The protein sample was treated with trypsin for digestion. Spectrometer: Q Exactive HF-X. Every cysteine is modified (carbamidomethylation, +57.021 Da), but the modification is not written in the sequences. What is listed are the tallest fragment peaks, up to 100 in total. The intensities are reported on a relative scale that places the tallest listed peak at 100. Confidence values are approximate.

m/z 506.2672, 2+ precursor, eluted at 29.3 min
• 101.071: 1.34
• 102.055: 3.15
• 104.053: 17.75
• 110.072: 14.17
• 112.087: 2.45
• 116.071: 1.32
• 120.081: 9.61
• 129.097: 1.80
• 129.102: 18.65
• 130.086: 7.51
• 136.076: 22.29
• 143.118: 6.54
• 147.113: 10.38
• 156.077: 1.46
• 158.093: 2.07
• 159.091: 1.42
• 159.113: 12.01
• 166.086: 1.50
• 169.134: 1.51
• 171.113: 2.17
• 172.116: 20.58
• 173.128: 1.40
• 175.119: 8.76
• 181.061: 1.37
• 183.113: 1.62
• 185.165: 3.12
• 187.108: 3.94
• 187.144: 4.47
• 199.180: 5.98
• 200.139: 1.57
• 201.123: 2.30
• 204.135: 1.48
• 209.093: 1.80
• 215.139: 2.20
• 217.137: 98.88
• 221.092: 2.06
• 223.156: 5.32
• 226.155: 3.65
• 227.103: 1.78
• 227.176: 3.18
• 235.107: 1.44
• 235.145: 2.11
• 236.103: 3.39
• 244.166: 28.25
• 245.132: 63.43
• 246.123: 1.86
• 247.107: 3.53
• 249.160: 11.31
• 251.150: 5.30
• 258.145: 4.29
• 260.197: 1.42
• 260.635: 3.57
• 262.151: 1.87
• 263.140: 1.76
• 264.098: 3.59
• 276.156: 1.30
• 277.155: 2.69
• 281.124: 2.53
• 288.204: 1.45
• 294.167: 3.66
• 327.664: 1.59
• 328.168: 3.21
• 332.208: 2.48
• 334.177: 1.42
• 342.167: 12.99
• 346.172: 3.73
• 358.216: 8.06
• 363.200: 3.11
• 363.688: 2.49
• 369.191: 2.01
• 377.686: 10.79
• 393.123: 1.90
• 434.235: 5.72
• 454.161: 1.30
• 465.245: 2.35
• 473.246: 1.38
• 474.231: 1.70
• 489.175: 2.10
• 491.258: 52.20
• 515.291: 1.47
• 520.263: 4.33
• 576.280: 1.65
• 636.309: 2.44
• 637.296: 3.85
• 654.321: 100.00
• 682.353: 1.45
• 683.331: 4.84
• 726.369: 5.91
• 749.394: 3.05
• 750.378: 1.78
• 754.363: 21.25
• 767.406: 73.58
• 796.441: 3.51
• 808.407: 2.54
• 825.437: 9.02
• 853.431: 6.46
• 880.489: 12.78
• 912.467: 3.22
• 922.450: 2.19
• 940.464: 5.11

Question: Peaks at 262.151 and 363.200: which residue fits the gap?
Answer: For a gap of 101.049, the match is threonine (T), with residue mass 101.048.

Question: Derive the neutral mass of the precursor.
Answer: In daltons, 1010.520, from (m/z − 1.00728) × 2.

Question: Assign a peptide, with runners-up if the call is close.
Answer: MLIYGATSR
Posterior probability: 0.99

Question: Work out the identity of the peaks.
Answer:
175.12  y1
262.15  y2
363.20  y3
434.24  y4
491.26  y5
654.32  y6
327.66  y6++
767.41  y7
880.49  y8
245.13  b2
358.22  b3
158.09  y1-NH3
346.17  y3-NH3
473.25  y5-H2O
474.23  y5-NH3
636.31  y6-H2O
637.30  y6-NH3
749.39  y7-H2O
217.14  a2
199.18  internal LI-CO
221.09  internal YG
227.18  internal LI
249.16  internal IY-CO
277.16  internal IY
334.18  internal IYG
104.05  M immonium
112.09  R-NH3 immonium
136.08  Y immonium

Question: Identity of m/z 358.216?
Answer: At m/z 358.216 the ion is b3, which denotes the first 3 residues (MLI), charge 1+.